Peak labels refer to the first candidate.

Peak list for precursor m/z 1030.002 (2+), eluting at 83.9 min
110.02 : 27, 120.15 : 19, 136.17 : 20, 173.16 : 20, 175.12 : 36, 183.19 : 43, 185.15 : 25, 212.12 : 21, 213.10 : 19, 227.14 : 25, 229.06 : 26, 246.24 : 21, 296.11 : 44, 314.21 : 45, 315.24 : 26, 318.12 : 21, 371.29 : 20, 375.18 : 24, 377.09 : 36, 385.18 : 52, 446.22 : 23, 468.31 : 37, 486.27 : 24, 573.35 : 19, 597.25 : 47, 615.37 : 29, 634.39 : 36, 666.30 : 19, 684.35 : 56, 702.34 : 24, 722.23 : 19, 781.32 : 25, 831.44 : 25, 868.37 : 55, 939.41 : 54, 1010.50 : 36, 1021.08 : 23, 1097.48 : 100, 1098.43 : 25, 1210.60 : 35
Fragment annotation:
175.12 y(1)
377.09 y(3)
634.39 y(5)
781.32 y(6)
868.37 y(7)
939.41 y(8)
1010.50 y(9)
1097.48 y(10)
1210.60 y(11)
314.21 b(3)
385.18 b(4)
486.27 b(5)
615.37 b(6)
702.34 b(7)
296.11 b(3)-H2O
468.31 b(5)-H2O
597.25 b(6)-H2O
684.35 b(7)-H2O
831.44 b(8)-H2O
173.16 a(2)
1021.08 prec-H2O++
120.15 Imm-F
1098.43 y(10) 13C
Likeliest peptide: (+42.01)-ASLATESFISAASFQETTR
Certainty: 90%
Lower-ranked matches: none found
Calculated monoisotopic mass: 2057.9906 Da
Cleavages seen: 14 of 18
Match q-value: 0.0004
Precursor neutral mass: 2057.989 Da
Residues whose order the peaks leave open: A1-L3, Q15-E16

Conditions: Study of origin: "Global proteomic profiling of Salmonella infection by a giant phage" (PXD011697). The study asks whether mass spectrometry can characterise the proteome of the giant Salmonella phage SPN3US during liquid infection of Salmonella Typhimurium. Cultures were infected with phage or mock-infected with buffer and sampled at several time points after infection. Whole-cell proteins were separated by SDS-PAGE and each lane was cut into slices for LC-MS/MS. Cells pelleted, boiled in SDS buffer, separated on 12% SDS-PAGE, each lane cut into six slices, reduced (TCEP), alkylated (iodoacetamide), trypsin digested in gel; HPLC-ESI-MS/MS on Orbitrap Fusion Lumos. The sample: organism: Salmonella enterica serovar Typhimurium; material: cells; medium: M9CA medium with glucose. Peptides were generated by digestion with trypsin. The spectra were recorded on Orbitrap Fusion Lumos. MS2 resolution: low (0.5 m/z tolerance).